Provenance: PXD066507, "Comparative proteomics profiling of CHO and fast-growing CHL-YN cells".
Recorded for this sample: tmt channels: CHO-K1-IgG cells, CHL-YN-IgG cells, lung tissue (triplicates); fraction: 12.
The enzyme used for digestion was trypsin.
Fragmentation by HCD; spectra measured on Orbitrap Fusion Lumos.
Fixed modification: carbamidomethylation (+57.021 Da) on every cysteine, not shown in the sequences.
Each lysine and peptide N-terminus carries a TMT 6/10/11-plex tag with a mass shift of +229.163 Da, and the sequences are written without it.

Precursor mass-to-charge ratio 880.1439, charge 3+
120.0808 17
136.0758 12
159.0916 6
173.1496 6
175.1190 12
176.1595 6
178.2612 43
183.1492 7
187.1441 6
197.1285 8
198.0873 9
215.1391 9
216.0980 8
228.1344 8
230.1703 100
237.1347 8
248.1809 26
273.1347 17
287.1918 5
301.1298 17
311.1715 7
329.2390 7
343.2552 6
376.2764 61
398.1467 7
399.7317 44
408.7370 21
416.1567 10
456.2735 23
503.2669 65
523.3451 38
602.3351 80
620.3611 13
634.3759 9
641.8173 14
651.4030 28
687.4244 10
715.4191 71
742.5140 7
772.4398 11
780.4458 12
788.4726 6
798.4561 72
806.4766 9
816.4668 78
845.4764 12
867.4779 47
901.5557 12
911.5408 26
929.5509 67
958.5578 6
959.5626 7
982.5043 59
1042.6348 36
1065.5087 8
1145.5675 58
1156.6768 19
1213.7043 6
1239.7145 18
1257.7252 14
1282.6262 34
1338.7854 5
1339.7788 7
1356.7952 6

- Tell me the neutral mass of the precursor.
  Neutral mass = 3 × (m/z − 1.00728) = 2637.410 Da.

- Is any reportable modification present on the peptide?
  No modifications to list.

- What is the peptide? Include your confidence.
  GTDVITLLNTVHYDSEQFK (confidence 99%)

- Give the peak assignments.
  376.2764,y1 +K
523.3451,y2 +F
651.4030,y3 +Q
780.4458,y4 +E
867.4779,y5 +S
982.5043,y6 +D
1145.5675,y7 +Y
1282.6262,y8 +H
641.8173,y8++
287.1918,b1 +G
503.2669,b3 +TD
602.3351,b4 +V
715.4191,b5 +I
816.4668,b6 +T
929.5509,b7 +L
1042.6348,b8 +L
1156.6768,b9 +N
1257.7252,b10 +T
1356.7952,b11 +V
634.3759,y3-NH3
798.4561,b6-H2O
911.5408,b7-H2O
1239.7145,b10-H2O
1338.7854,b11-H2O
1339.7788,b11-NH3
687.4244,a5
788.4726,a6
901.5557,a7
187.1441,int. IT-CO
197.1285,int. IT-H2O
198.0873,int. NT-H2O
215.1391,int. IT
216.0980,int. NT
228.1344,int. LN
237.1347,int. VH
273.1347,int. HY-CO
301.1298,int. HY
416.1567,int. HYD
120.0808,immonium F
136.0758,immonium Y
230.1703,intact tag

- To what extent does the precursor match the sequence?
  Computed m/z 880.1425, giving +1.6 ppm error.